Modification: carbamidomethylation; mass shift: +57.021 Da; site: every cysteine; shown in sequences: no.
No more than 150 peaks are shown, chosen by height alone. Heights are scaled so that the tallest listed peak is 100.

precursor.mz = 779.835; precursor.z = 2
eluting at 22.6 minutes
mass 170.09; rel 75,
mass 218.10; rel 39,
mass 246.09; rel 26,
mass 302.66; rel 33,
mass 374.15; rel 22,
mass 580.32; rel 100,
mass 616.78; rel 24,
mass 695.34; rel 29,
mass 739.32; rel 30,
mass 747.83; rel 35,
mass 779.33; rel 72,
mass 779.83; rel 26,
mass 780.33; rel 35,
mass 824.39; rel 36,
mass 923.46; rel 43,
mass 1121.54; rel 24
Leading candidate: NMQDM[Oxidation]VEDYRNK
Assignment confidence: 0.99
Alternative assignments: nothing close
Modifications: oxidation on M5; Chemical formula: C62H99N19O24S2; Backbone bonds with an ion: 6 of 11; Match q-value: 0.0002; Measured neutral mass: 1557.655 Da; Residues whose order the peaks leave open: N1-M2, D4-M5, Y9-K12
Labelled peaks:
218.10 a2
246.09 b2
374.15 b3
580.32 y4
695.34 y5
747.83 prec-64^2+
779.83 prec^2+
780.33 prec^2+ isotope
824.39 y6
923.46 y7

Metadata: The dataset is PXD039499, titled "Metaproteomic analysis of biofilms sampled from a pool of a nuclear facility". Conditions of this sample: organism: biofilm bacterial community (Sphingomonas, Caulobacter, Acidovorax); material: biofilm scraped from pool wall; setting: storage pool for radioactive materials in a nuclear facility. The proteins underwent trypsin digestion. These spectra were measured on Q Exactive HF.